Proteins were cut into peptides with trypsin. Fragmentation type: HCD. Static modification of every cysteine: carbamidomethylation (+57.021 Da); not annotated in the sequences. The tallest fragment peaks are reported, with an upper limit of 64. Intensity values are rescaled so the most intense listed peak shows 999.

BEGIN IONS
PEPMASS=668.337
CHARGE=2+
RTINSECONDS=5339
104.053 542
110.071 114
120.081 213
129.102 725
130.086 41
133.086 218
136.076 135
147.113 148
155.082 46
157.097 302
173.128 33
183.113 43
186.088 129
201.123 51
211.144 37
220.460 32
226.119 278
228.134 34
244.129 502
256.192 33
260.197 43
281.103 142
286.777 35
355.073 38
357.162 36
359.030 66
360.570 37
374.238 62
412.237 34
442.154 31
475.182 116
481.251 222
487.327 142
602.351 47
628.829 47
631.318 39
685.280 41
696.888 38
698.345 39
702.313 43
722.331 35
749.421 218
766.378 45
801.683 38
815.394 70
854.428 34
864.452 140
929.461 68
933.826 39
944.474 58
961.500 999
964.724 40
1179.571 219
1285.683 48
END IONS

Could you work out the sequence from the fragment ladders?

Converting the precursor at m/z 668.337 (2+) to neutral mass gives 1334.659 Da.

With water plus a proton (19.018) as the starting point, the y ladder from the C-terminus reads:
y1 147.113: +128.095 = K
y2 260.197: +113.084 = L/I
y3 374.238: +114.041 = N
y4 487.327: +113.089 = L/I
y5 602.351: +115.024 = D
y6 749.421: +147.070 = F
y7 864.452: +115.031 = D
y8 961.500: +97.048 = P
y10 1179.571: +218.071 = possibly A + M(+15.99), or M + S (order not shown)
Gap from the last y ion to MH+: 156.10 = possibly R, or G + V (order not shown)

b ladder, starting at 1.007 for a proton, read from the N-terminus:
b? 157.097: +156.090 = possibly R, or G + V (order not shown)
b? 244.129: +87.032 = S

b 244.129 plus y 961.500 differs from the neutral mass plus two protons by 131.05 = M

Result: {156.090}SMPDFDLNLK, incomplete where a mass is shown. Each L may be isoleucine.

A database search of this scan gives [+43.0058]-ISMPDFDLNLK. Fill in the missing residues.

156.090 Da is [+43.0058]-I, whose residues add up to 156.090.
Whole peptide: calculated 1334.654 Da, measured 1334.659.

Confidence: 0.99
Peaks accounted for: 147.113 is y(1); 260.197 is y(2); 374.238 is y(3); 487.327 is y(4); 602.351 is y(5); 749.421 is y(6); 864.452 is y(7); 961.500 is y(8); 481.251 is y(8)²⁺; 1179.571 is y(10); 157.097 is b(1); 244.129 is b(2); 130.086 is y(1)-NH3; 944.474 is y(8)-NH3; 226.119 is b(2)-H2O; 357.162 is b(3)-H2O; 129.102 is a(1); 228.134 is internal LN; 475.182 is internal PDFD; 702.313 is internal PDFDLN; 104.053 is Imm-M; 120.081 is Imm-F